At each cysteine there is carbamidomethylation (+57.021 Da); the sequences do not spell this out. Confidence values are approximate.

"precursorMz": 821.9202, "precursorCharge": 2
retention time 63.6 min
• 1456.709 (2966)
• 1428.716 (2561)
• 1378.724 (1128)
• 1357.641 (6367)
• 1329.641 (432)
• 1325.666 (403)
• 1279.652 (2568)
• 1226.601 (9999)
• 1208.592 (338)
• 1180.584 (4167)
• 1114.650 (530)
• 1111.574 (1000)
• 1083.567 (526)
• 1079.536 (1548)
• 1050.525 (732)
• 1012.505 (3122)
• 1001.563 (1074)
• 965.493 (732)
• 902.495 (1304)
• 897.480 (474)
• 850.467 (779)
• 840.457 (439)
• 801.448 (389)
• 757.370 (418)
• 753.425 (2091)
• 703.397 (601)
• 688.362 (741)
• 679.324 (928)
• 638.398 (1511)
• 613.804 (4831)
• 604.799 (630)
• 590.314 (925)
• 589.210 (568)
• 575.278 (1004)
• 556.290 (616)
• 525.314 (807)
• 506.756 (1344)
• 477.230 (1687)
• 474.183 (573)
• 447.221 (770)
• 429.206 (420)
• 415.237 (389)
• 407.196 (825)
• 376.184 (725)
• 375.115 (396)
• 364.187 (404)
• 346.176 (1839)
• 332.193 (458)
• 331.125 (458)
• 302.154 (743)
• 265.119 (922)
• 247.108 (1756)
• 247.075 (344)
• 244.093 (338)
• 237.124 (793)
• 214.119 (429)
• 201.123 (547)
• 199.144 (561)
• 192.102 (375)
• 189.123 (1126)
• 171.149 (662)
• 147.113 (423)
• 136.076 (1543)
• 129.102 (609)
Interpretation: YTVVTNDFLITGGDK - high, 99%
Elemental formula: C74H115N17O25
Mass error: +0.5 ppm
Backbone bonds with an ion: 11 of 14
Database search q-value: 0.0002
Observed mass: 1641.826 Da
Cleavage: one end was not made by the enzyme
Order taken from the database: Y1-T2, G12-D14
Explained peaks:
  129.102 y1-H2O
  136.076 Y immonium
  147.113 y1
  237.124 a2
  247.108 b2-H2O
  265.119 b2
  331.125 int. TND
  346.176 b3-H2O
  364.187 b3
  376.184 y4
  477.230 y5
  590.314 y6
  703.397 y7
  850.467 y8
  965.493 y9
  1079.536 y10
  1180.584 y11
  1279.652 y12
  1378.724 y13

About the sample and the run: Digestion of the proteins employed trypsin. Instrument used: Orbitrap Exploris 480.